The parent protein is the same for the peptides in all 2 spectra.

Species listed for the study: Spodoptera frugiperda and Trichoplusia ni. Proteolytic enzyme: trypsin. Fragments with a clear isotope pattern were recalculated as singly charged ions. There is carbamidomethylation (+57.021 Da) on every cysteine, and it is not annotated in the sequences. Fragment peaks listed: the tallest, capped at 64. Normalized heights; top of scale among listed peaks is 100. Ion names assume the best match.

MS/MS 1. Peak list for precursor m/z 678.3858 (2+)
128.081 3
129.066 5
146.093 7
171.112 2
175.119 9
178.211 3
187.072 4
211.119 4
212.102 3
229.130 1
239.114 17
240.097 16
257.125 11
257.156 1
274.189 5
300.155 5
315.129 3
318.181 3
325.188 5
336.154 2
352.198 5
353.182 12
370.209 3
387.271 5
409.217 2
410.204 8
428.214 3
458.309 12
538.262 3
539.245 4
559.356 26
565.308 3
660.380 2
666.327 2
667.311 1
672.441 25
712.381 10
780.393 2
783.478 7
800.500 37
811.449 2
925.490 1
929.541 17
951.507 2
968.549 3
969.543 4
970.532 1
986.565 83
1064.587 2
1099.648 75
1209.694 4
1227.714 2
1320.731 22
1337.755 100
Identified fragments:
986.565,y9
1099.648,y10
800.500,y7
559.356,y5
672.441,y6
929.541,y8
239.114,b2-H2O
240.097,b2-NH3
353.182,b3-NH3
458.309,y4
257.125,b2
175.119,y1
410.204,b4-NH3
783.478,y7-NH3
300.155,int(LGE)
387.271,y3
274.189,y2
352.198,b3-H2O
539.245,b5-NH3
969.543,y9-NH3
1209.694,y11-H2O
187.072,int(GE)
538.262,b5-H2O
370.209,b3
968.549,y9-H2O
315.129,int(GEQ)
428.214,int(QLGE)
409.217,b4-H2O
171.112,int(LG)
1227.714,y11
666.327,b6-H2O
780.393,b7-NH3
667.311,b6-NH3
229.130,a2
First choice: QQLGEQLTALVR
Certainty: very strong, 99%

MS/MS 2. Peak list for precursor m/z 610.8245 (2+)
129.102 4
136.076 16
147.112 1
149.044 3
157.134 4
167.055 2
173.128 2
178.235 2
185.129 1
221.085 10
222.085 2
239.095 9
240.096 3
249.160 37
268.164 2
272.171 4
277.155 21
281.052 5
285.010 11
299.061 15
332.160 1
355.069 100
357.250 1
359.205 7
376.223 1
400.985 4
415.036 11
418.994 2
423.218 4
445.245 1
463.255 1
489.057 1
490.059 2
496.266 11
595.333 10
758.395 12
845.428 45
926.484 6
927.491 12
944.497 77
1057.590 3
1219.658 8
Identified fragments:
944.497,y8
845.428,y7
249.160,a2
277.155,b2
136.076,Imm-Y
758.395,y6
496.266,y4
595.333,y5
359.205,y3
926.484,y8-H2O
423.218,y7^2
272.171,y2
1057.590,y9
376.223,b3
463.255,b4
445.245,b4-H2O
First choice: YIVSYVHSPR
Certainty: very strong, 99%

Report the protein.
CLIP-associating protein isoform X1 (LOC113500354, A0A7E5W8E6, Trichoplusia ni).

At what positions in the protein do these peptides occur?
QQLGEQLTALVR (26-37), YIVSYVHSPR (463-472).

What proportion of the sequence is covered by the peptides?
22/1466 residues (2%).